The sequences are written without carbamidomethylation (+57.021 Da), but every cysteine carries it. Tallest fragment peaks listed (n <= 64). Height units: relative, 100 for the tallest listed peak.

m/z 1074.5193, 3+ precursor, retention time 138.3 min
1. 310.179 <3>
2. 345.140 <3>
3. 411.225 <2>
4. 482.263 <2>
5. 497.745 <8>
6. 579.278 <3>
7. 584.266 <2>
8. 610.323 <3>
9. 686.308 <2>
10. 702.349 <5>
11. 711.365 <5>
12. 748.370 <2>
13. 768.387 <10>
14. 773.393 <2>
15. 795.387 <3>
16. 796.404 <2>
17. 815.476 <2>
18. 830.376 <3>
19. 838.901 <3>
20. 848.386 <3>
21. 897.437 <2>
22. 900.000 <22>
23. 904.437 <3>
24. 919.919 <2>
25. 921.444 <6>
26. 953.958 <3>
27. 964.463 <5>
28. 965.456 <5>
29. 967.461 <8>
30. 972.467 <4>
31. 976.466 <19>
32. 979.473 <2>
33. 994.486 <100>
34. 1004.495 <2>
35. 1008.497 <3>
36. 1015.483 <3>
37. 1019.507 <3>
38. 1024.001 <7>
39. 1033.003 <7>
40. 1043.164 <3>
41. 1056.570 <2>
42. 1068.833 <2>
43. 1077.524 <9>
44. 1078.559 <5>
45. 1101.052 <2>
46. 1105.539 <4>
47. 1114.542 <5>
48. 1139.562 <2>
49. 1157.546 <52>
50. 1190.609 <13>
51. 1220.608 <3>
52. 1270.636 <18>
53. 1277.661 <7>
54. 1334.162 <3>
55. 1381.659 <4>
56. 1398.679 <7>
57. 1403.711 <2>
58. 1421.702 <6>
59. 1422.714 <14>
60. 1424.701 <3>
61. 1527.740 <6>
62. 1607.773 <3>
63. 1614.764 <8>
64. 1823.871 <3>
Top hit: GPPPRENSEILSGSWSEQLYPEGTQATYK
Match probability: 99%
Mods: none; Chemical formula: C142H213N37O49; Calculated mass: 3220.5313 Da; Precursor error: +1.5 ppm; Share of listed intensity explained: 76%; Bonds covered: 19 of 28
Fragment ions: 310.179: y(2); 345.140: internal SEQ; 411.225: y(3); 482.263: y(4); 497.745: y(9)^2; 579.278: y(10)^2; 584.266: internal PEGTQA; 610.323: y(5); 702.349: b(14)-H2O^2; 711.365: y(6); 748.370: b(7); 768.387: y(7); 795.387: b(15)-H2O^2; 838.901: b(16)-H2O^2; 897.437: y(8); 964.463: b(9); 967.461: b(18)-H2O^2; 976.466: b(18)^2; 994.486: y(9); 1024.001: b(19)-H2O^2; 1033.003: b(19)^2; 1068.833: precursor-NH3^3; 1077.524: b(10); 1105.539: b(20)-H2O^2; 1114.542: b(20)^2; 1157.546: y(10); 1190.609: b(11); 1270.636: y(11); 1277.661: b(12); 1381.659: y(12)-NH3; 1398.679: y(12); 1403.711: b(14)-H2O; 1421.702: b(14); 1527.740: y(13); 1607.773: b(15); 1614.764: y(14); 1823.871: b(17)

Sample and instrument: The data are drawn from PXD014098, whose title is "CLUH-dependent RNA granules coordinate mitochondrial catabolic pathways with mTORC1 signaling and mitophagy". The specimen is from Mus musculus. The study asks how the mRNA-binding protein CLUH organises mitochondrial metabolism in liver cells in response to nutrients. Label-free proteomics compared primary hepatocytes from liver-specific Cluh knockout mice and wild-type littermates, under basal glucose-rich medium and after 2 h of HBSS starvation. Proteins extracted in 4% SDS, acetone precipitated, reduced/alkylated, LysC/trypsin digested, SDB-RPS StageTip desalted; Easy nLC 1000 with 50 cm C18 column, 240 min gradient, Q Exactive Plus DDA top10 HCD; MaxQuant LFQ. Conditions of this sample: material: primary hepatocytes; genotype: liver-specific Cluh knockout. Enzyme used for proteolysis: trypsin. The technique used to fragment the peptides was HCD.